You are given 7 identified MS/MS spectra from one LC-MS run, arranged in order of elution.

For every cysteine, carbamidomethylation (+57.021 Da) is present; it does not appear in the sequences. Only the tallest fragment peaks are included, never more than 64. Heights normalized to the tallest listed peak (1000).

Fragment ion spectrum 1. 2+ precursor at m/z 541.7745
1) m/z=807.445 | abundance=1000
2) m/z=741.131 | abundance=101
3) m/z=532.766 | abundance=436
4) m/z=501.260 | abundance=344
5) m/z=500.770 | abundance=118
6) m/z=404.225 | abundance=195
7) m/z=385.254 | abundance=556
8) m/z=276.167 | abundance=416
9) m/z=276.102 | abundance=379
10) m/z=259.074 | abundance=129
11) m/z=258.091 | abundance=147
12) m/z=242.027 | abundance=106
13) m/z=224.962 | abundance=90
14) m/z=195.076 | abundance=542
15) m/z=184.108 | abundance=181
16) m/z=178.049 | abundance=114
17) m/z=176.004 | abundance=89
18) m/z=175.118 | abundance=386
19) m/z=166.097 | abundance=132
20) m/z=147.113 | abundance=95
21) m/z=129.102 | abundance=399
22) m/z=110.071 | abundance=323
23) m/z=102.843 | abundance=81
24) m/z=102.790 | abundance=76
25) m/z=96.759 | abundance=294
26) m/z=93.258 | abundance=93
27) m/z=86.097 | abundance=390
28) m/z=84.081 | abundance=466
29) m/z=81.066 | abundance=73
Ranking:
1) QM(ox)PSTHPIR | highly likely
PTMs: oxidation on M2
Elemental formula: C45H75N15O14S
Bond coverage: 3 of 8
Fragment matches: 86.097 = imm. L/I; 110.071 = imm. H; 175.118 = y1; 258.091 = b2-18; 259.074 = b2-17; 276.102 = b2; 385.254 = y3; 404.225 = y7(2+); 532.766 = prec-18(2+); 807.445 = y7

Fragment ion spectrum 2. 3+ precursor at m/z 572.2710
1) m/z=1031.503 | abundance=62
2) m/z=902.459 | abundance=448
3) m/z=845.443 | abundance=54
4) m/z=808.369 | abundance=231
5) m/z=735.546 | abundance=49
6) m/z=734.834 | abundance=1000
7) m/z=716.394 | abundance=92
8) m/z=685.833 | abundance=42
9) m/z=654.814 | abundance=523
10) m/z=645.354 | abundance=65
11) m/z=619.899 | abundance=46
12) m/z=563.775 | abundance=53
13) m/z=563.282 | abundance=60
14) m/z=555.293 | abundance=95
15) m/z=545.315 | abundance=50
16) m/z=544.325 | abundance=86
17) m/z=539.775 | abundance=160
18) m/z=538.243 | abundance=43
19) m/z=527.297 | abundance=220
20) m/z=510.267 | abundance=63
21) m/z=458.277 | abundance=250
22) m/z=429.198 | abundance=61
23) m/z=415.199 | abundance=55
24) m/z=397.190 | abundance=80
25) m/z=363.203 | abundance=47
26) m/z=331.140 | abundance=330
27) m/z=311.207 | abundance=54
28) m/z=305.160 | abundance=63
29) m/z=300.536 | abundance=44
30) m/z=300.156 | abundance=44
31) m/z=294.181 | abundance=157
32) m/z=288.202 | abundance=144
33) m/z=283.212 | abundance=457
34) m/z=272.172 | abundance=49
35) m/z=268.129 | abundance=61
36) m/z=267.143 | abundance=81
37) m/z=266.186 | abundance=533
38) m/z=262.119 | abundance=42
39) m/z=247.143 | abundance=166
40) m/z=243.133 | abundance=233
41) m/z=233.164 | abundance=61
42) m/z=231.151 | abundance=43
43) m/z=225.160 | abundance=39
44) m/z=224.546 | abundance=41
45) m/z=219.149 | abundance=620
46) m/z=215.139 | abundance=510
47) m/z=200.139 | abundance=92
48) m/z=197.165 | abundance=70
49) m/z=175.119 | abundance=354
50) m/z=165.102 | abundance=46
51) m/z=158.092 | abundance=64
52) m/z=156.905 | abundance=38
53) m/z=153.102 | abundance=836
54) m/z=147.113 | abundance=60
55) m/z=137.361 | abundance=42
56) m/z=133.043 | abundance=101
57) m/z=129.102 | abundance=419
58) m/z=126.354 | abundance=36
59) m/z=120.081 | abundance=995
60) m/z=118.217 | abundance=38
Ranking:
1) VFCTETRPYNQGSR | highly likely
PTMs: only the fixed ones
Elemental formula: C72H111N23O24S
Bond coverage: 5 of 13
Fragment matches: 120.081 = imm. F; 133.043 = imm. C(cam); 158.092 = y1-17; 175.119 = y1; 219.149 = a2; 247.143 = b2; 539.775 = y9(2+); 654.814 = y11(2+); 734.834 = y12(2+); 808.369 = y13(2+)
Likely co-fragmented peptide: IEGEAAVEQAK (2+, m/z 572.80): 147.113 = y1; 243.133 = b2; 300.156 = b3; 429.198 = b4; 645.354 = y6; 716.394 = y7; 845.443 = y8; 902.459 = y9; 1031.503 = y10

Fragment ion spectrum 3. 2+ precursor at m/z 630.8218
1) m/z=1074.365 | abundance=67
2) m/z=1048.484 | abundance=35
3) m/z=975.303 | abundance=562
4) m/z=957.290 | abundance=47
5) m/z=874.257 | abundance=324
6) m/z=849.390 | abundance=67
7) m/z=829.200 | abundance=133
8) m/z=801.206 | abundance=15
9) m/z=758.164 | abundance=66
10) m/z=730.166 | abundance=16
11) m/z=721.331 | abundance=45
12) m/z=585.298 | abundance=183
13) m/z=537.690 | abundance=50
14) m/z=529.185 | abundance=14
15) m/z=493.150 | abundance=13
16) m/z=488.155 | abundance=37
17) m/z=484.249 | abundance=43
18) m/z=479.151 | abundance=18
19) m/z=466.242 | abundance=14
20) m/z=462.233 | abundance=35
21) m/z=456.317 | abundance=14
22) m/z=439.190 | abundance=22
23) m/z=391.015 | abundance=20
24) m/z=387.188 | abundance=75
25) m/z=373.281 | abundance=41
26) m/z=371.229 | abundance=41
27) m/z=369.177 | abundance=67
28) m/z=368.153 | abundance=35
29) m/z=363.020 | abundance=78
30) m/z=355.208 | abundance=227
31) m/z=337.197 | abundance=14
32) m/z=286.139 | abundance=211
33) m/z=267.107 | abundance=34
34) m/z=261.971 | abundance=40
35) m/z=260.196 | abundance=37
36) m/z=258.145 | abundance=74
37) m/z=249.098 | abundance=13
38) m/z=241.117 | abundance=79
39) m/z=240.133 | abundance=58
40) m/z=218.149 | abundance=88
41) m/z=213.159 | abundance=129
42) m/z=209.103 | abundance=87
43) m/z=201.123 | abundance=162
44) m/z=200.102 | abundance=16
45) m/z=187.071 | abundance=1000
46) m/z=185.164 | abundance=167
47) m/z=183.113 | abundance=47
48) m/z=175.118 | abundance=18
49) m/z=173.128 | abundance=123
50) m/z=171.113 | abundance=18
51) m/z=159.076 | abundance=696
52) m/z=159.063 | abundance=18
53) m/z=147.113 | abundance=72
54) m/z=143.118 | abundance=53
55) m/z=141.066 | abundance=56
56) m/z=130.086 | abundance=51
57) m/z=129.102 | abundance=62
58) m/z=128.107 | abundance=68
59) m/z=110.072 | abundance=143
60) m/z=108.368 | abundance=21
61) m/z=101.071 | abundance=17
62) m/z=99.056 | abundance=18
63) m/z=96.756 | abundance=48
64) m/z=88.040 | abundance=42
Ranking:
1) VLAQQCVDTAR | highly likely
PTMs: only the fixed ones
Elemental formula: C51H89N17O18S
Bond coverage: 5 of 10
Fragment matches: 88.040 = imm. D; 101.071 = imm. Q; 175.118 = y1; 185.164 = a2; 213.159 = b2; 462.233 = y4; 721.331 = y6; 849.390 = y7; 1048.484 = y9

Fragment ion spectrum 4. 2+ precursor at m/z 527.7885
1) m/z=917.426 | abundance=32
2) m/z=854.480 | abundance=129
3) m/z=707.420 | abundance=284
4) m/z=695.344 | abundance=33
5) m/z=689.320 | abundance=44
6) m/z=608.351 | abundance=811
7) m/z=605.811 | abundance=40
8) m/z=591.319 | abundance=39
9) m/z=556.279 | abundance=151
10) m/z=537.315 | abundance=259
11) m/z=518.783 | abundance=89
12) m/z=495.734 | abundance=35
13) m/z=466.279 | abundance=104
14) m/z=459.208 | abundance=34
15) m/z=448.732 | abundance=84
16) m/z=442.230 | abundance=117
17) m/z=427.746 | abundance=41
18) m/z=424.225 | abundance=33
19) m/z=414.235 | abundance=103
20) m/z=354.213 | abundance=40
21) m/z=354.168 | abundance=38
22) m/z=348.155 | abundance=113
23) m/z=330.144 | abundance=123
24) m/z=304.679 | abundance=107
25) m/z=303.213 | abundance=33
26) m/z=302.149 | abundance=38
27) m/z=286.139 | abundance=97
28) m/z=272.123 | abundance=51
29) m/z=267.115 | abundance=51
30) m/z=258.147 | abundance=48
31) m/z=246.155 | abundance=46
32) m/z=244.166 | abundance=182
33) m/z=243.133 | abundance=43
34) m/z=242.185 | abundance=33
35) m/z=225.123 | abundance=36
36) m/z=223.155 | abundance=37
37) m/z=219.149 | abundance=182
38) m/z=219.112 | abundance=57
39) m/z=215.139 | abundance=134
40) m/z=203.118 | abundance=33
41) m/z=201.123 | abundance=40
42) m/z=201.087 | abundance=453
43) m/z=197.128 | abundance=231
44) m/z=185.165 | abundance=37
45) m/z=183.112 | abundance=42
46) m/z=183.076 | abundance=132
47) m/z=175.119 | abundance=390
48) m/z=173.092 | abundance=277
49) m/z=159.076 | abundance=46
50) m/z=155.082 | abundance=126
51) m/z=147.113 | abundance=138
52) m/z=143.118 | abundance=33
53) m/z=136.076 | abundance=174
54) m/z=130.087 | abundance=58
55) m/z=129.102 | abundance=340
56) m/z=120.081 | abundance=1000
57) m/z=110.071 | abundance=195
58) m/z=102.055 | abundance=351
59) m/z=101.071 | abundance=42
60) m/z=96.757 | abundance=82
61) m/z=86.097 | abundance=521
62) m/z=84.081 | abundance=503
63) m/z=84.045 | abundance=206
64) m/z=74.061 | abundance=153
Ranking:
1) EAFVAAYKR | almost certain
PTMs: none
Elemental formula: C49H75N13O13
Bond coverage: 7 of 8
Fragment matches: 84.045 = imm. E-18; 84.081 = imm. K-17; 102.055 = a1; 120.081 = imm. F; 136.076 = imm. Y; 173.092 = a2; 175.119 = y1; 183.076 = b2-18; 201.087 = b2; 219.112 = internal AF; 303.213 = y2; 304.679 = y5(2+); 330.144 = b3-18; 348.155 = b3; 354.213 = y6(2+); 427.746 = y7(2+); 466.279 = y3; 518.783 = prec-18(2+); 537.315 = y4; 591.319 = y5-17; 608.351 = y5; 707.420 = y6; 854.480 = y7

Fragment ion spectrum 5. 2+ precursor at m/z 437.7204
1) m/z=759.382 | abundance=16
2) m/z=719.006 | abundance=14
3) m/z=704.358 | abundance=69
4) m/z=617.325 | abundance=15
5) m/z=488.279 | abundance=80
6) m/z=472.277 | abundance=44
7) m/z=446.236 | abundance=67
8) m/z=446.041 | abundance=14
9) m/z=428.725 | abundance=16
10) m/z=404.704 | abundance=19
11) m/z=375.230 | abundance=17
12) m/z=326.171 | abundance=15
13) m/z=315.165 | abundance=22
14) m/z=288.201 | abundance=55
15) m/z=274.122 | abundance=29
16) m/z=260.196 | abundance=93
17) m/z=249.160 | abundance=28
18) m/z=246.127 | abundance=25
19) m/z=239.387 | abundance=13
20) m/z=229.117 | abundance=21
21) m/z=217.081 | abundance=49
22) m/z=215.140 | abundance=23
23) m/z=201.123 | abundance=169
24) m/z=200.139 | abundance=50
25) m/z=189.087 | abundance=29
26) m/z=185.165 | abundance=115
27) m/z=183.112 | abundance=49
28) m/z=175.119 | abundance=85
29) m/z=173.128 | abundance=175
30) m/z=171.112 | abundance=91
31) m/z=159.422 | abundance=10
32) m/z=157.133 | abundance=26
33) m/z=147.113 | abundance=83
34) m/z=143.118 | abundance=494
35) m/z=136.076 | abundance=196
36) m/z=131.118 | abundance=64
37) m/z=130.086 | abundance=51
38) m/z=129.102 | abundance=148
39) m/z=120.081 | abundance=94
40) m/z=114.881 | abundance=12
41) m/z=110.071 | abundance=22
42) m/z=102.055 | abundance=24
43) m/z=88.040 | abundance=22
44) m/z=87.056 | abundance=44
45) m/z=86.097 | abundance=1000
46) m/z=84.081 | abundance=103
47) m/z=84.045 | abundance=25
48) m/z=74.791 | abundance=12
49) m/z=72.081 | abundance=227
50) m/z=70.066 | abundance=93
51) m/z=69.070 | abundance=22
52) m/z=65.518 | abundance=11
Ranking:
1) ICEPDLK | highly likely
PTMs: only the fixed ones
Elemental formula: C37H63N9O13S
Bond coverage: 5 of 6
Fragment matches: 70.066 = imm. P; 84.045 = imm. E-18; 84.081 = imm. K-17; 86.097 = imm. L/I; 88.040 = imm. D; 102.055 = imm. E; 129.102 = y1-18; 130.086 = y1-17; 147.113 = y1; 246.127 = a2; 260.196 = y2; 274.122 = b2; 326.171 = internal PDL; 375.230 = y3; 472.277 = y4

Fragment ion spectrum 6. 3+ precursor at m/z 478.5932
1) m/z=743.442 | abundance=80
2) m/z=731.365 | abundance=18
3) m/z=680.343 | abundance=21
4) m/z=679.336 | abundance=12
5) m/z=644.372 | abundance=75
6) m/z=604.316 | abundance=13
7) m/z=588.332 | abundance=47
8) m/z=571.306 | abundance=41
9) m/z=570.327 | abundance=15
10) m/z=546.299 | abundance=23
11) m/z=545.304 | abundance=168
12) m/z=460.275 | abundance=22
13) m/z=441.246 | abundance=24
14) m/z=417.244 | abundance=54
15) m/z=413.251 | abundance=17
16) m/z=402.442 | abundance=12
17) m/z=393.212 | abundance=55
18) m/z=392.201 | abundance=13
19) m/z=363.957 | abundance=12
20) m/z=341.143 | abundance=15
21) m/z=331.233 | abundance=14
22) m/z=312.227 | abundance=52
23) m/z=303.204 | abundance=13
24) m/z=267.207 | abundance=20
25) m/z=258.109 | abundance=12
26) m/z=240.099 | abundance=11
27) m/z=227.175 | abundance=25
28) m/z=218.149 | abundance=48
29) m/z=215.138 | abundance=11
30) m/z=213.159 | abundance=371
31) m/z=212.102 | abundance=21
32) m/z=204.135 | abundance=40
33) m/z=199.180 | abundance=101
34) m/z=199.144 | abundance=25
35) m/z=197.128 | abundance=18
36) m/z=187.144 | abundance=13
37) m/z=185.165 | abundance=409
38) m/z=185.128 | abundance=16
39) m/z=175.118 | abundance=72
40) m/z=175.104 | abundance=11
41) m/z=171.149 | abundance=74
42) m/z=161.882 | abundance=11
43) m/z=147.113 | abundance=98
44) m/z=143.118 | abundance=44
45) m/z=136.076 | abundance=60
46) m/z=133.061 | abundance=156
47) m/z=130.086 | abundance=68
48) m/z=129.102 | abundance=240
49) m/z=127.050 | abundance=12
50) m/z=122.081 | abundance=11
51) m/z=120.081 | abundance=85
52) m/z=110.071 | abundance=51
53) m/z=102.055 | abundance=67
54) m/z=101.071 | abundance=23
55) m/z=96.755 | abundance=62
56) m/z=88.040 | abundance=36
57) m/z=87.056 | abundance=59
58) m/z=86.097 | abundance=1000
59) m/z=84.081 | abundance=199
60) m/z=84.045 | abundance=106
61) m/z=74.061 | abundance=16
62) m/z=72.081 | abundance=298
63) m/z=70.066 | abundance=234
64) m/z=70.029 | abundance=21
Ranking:
1) KYTPNELQELAK | almost certain
PTMs: none
Elemental formula: C64H104N16O21
Bond coverage: 6 of 11
Fragment matches: 70.066 = imm. P; 74.061 = y1(2+); 84.045 = imm. E-18; 84.081 = imm. K-17; 86.097 = imm. L/I; 87.056 = imm. N; 101.071 = imm. Q; 102.055 = imm. E; 129.102 = y1-18; 130.086 = y1-17; 136.076 = imm. Y; 147.113 = y1; 218.149 = y2; 331.233 = y3; 341.143 = internal PNE; 393.212 = b3; 460.275 = y4; 570.327 = y5-18; 571.306 = y5-17; 588.332 = y5
Likely co-fragmented peptide: LVVVGAGGVGK (2+, m/z 478.30): 204.135 = y2; 213.159 = b2; 303.204 = y3; 312.227 = b3; 417.244 = y5; 545.304 = y7; 644.372 = y8; 743.442 = y9

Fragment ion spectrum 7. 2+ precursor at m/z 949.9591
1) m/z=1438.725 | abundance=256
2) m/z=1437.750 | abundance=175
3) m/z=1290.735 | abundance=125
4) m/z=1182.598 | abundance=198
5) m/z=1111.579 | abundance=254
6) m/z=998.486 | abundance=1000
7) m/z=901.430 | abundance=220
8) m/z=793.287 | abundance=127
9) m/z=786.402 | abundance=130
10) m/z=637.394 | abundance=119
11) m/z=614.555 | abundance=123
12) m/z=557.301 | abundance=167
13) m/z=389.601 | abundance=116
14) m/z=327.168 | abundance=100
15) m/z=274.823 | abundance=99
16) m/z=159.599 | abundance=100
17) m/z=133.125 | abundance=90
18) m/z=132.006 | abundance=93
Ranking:
1) ASSDTPASALPDQTPTPSR | highly likely
PTMs: none
Elemental formula: C78H127N23O32
Bond coverage: 7 of 18
Fragment matches: 327.168 = internal QTP; 557.301 = y5; 786.402 = y7; 901.430 = b10; 998.486 = b11; 1111.579 = y10; 1182.598 = y11; 1437.750 = y14

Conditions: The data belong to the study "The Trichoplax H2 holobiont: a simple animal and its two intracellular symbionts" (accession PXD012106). Source species: Trichoplax sp. H2. Experimental condition: material: whole animals. The peptides result from digestion with trypsin. Fragment spectra were generated by HCD and measured on Q Exactive.